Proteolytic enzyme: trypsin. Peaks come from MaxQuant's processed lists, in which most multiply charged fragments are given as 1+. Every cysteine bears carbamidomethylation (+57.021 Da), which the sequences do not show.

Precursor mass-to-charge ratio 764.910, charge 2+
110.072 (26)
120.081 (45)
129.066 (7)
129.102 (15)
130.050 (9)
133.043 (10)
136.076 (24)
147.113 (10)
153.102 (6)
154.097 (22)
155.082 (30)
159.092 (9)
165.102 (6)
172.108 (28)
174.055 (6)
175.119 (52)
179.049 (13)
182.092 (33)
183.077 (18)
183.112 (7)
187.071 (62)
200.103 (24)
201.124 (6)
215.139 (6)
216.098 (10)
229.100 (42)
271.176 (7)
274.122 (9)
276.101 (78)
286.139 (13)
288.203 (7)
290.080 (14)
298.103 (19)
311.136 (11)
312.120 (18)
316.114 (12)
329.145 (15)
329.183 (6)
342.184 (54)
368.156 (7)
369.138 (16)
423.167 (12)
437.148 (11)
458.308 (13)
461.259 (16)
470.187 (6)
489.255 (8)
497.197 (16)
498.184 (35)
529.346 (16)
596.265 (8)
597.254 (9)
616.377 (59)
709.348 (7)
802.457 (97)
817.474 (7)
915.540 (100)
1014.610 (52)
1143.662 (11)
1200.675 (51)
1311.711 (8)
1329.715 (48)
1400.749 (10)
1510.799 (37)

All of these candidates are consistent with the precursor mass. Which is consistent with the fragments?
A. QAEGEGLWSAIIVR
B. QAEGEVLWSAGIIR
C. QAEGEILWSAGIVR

Choose B, QAEGEVLWSAGIIR. b and y ions matched in the spectrum: 8 for A, 14 for B and 8 for C.

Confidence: 0.99
Labelled peaks: 175.119 is y1, 288.203 is y2, 458.308 is y4, 529.346 is y5, 616.377 is y6, 802.457 is y7, 915.540 is y8, 1014.610 is y9, 1143.662 is y10, 1200.675 is y11, 1329.715 is y12, 1400.749 is y13, 200.103 is b2, 329.145 is b3, 271.176 is y2-NH3, 1311.711 is y12-H2O, 182.092 is b2-H2O, 183.077 is b2-NH3, 311.136 is b3-H2O, 312.120 is b3-NH3, 368.156 is b4-H2O, 369.138 is b4-NH3, 497.197 is b5-H2O, 498.184 is b5-NH3, 596.265 is b6-H2O, 597.254 is b6-NH3, 709.348 is b7-H2O, 172.108 is a2, 129.066 is int. AG, 187.071 is int. EG, 216.098 is int. SAG, 286.139 is int. GEV, 298.103 is int. EGE-H2O, 316.114 is int. EGE, 329.183 is int. SAGI, 159.092 is immonium W